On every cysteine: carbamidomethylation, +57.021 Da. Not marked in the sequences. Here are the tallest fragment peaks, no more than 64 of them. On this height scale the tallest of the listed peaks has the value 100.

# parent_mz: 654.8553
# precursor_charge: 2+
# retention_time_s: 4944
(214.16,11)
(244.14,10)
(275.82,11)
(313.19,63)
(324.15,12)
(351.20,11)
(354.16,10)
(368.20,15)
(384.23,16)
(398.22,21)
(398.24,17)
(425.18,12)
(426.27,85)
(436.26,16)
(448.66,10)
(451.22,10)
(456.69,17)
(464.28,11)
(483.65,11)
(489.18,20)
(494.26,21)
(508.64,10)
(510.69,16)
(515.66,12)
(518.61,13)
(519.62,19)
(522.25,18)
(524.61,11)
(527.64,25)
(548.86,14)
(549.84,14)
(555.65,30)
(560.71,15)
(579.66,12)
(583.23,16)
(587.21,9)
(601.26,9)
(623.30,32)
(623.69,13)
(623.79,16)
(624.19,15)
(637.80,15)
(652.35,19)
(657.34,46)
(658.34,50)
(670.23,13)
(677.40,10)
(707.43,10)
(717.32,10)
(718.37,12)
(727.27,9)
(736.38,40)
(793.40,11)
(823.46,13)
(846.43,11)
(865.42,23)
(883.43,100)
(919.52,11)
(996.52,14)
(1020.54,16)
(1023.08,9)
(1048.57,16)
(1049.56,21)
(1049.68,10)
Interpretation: ALQLPEPGLEIE - 0.90
Formula: C59H97N13O20 | Mass error: -0.9 ppm | Source protein: Transmembrane protein 126A (TMEM126A, Q32L86) | Location: 186-197 | Protein's organism: Bos taurus | Order not shown by the fragments: A1-Q3, P5-E6, P7-L9, I11-E12
Interpreted peaks:
| m/z | ion |
|---|---|
| 313.19 | b3 |
| 324.15 | PEP internal |
| 426.27 | b4 |
| 494.26 | PEPGL internal |
| 623.30 | PEPGLE internal |
| 652.35 | b6 |
| 657.34 | y6 |
| 865.42 | y8-H2O |
| 883.43 | y8 |
| 919.52 | b9 |
| 996.52 | y9 |
| 1048.57 | b10 |

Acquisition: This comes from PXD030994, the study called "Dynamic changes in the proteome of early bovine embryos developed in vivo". Source organism: Bos taurus. Recorded for this sample: strain: Holstein (donor dams); material: pooled embryos; setting: developed in vivo; time: 8-12 cell stage. The enzyme used for digestion was trypsin. The instrument in this experiment was timsTOF Pro.